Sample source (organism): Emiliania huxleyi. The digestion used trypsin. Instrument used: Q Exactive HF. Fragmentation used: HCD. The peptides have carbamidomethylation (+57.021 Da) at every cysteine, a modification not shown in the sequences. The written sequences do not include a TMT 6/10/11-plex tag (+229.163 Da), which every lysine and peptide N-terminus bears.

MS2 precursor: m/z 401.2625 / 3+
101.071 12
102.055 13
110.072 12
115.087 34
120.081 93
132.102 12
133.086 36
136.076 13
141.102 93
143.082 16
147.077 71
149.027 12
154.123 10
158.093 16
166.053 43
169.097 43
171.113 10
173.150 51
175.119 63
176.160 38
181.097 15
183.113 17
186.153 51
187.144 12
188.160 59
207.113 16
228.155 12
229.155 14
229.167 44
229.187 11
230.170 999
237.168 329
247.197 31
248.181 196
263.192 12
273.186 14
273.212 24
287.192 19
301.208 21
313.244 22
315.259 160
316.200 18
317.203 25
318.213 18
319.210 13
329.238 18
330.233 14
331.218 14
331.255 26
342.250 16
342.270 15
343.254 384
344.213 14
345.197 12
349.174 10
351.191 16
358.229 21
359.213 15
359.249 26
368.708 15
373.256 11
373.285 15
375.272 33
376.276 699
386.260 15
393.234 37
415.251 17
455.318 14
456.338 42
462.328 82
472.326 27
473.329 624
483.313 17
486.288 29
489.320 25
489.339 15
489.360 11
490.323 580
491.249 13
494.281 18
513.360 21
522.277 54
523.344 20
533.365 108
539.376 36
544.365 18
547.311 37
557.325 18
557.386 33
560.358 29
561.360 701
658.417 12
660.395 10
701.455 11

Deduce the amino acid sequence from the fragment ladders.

A neutral mass of 1200.766 Da follows from the precursor at m/z 401.2625 with charge 3+.

For the y series, read from the C-terminus and start from water plus a proton (19.018):
y1 376.276: +357.258 = K(+229.16)
y2 473.329: +97.053 = P
y3 544.365: +71.036 = A
From the last y ion up to MH+: 657.41 = an open gap

Starting from a proton (1.007), the b series reads from the N-terminus:
b1 343.254: +342.247 = L/I with the terminal +229.16
b2 490.323: +147.069 = F
b3 561.360: +71.037 = A
b4 658.417: +97.057 = P
Gap between the last b ion and the whole peptide (MH+, less water): 525.35 = an open gap

The spectrum matches LFAPAPK, whose calculated mass is 1200.764 Da. The steps do not tell L from I, so the letters chosen there are not shown by the ladders.

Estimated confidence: confident
Annotation:
230.170: cleaved tag
561.360: b3
376.276: y1
473.329: y2
490.323: b2
343.254: b1
237.168: y2^2
315.259: a1
533.365: a3
120.081: imm(F)
141.102: int AP-28
462.328: a2
169.097: int AP
359.249: y1-17
544.365: y3
455.318: y2-18
658.417: b4